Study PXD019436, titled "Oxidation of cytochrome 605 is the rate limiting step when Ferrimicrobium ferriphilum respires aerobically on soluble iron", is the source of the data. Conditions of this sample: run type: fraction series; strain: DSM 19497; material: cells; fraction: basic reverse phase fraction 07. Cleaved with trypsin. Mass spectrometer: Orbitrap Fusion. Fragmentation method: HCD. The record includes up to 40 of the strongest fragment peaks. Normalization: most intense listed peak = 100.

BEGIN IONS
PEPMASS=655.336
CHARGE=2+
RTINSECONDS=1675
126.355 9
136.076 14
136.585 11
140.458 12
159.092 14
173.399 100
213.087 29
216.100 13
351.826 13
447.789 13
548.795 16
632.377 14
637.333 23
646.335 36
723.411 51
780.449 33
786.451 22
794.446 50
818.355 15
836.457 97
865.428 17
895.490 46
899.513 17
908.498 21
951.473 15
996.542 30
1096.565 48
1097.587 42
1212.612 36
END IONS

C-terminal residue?
Lysine (K).

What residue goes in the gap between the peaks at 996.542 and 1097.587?
The spacing comes out at 101.045. That corresponds to threonine (T), residue mass 101.048.

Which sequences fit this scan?
PDTTTAGAVSVYK
Estimated confidence: confident, 99%
Could also be: nothing close

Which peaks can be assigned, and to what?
{"723.41": "y7", "794.45": "y8", "895.49": "y9", "996.54": "y10", "1097.59": "y11", "1212.61": "y12", "213.09": "b2", "646.34": "prec-H2O++", "136.08": "Imm-Y"}